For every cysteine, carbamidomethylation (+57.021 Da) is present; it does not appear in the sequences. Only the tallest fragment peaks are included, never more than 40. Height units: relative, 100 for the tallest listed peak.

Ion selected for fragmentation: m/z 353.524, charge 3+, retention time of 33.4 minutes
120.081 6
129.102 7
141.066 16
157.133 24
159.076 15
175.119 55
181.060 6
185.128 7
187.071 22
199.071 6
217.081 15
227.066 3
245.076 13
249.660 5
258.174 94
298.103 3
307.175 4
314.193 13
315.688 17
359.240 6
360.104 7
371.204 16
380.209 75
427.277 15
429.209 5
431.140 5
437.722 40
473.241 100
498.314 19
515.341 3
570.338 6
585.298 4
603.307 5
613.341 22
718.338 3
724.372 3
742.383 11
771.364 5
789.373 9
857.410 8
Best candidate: IADEDALRR, almost certain
Modifications: none | Chemical formula: C43H75N15O16 | Theoretical neutral mass: 1057.5516 Da | Cleavages seen: 6 of 8 | Measured neutral mass: 1057.550 Da | Order not fixed by the main ion series: A6-R8
Fragment ions:
175.119 → y1 +R
515.341 → y4 +ALR
258.174 → y4(2+)
315.688 → y5(2+) +D
380.209 → y6(2+) +E
437.722 → y7(2+) +D
473.241 → y8(2+) +A
185.128 → b2 +IA
314.193 → y2-17
427.277 → y3-17
498.314 → y4-17
249.660 → y4-17(2+)
613.341 → y5-17
307.175 → y5-17(2+)
742.383 → y6-17
371.204 → y6-18(2+)
857.410 → y7-17
429.209 → y7-17(2+)
157.133 → a2
159.076 → internal AD-28
187.071 → internal AD
217.081 → internal DE-28
227.066 → internal DE-18
245.076 → internal DE
360.104 → internal DED
431.140 → internal ADED

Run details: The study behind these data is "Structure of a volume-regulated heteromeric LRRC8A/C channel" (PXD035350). The study's record names Homo sapiens and Mus musculus. The enzyme used for digestion was trypsin. Measurements were performed with Orbitrap Exploris 480 as the instrument.